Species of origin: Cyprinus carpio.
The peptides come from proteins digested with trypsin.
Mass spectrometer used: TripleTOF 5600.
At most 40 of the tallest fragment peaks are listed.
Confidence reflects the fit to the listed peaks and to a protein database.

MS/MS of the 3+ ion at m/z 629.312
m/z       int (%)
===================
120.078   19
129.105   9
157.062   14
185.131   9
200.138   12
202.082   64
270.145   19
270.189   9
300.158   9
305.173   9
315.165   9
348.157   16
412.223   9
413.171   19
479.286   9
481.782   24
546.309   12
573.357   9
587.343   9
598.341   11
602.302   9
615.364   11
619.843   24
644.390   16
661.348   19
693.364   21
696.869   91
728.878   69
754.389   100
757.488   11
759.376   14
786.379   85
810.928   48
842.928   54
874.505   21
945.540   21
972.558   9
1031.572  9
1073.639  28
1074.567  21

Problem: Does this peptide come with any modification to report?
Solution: Yes, the peptide carries oxidation on M6.

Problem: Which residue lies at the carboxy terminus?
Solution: R (arginine).

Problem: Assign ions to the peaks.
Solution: 120.078 = imm(F) | 202.082 = b2 | 300.158 = internal IDA | 315.165 = b3 | 348.157 = internal FEA | 413.171 = b4-NH3 | 481.782 = y8^2 | 546.309 = y9^2 | 598.341 = y5-NH3 | 615.364 = y5 | 619.843 = y10^2 | 693.364 = y11^2 | 728.878 = y12^2 | 754.389 = y13-CH4SO^2 | 786.379 = y13^2 | 810.928 = y14-CH4SO^2 | 842.928 = y14^2 | 874.505 = y7-NH3 | 945.540 = y8-NH3 | 1074.567 = y9-NH3

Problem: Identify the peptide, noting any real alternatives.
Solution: SNIDAM[+15.9949]FEAYIGNLRR, 0.99

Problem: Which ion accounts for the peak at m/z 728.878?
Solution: The m/z 728.878 peak is y12^2, meaning the last 12 residues (AMFEAYIGNLRR), charge 2+.

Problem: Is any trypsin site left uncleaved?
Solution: No cut occurred after R15, so the count is 1.